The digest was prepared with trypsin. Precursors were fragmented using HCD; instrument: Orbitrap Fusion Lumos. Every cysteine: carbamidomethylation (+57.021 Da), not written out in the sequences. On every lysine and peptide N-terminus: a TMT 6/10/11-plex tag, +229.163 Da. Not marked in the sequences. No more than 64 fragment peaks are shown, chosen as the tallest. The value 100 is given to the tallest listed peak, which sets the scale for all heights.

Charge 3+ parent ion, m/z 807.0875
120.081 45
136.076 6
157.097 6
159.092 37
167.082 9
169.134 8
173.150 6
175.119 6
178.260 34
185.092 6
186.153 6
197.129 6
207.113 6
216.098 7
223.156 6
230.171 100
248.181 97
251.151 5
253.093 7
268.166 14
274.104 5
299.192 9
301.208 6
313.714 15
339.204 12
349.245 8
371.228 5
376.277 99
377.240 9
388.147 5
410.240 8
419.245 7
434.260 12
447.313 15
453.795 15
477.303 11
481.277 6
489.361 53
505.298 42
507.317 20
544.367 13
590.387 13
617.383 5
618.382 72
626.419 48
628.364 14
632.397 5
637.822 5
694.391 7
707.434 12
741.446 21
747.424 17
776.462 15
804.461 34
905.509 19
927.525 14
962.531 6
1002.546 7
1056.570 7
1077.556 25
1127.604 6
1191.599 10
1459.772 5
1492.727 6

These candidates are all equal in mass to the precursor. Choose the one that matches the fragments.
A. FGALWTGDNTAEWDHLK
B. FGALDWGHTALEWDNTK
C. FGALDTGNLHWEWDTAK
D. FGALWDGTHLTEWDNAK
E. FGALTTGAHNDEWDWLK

(A)

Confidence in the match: very high
Peak identities: 120.08 (F immonium), 159.09 (W immonium), 216.10 (internal NT), 223.16 (internal HL-CO), 230.17 (tag ion), 251.15 (internal HL), 253.09 (internal DH), 274.10 (internal TGD), 313.71 (y3²⁺), 349.25 (a1), 371.23 (y4²⁺), 376.28 (y1), 377.24 (b1), 388.15 (internal TGDN), 434.26 (b2), 477.30 (a3), 489.36 (y2), 505.30 (b3), 590.39 (a4), 618.38 (b4), 626.42 (y3), 741.45 (y4), 776.46 (a5), 804.46 (b5), 905.51 (b6), 927.53 (y5), 962.53 (b7), 1056.57 (y6), 1077.56 (b8), 1127.60 (y7), 1191.60 (b9), 1492.73 (b12)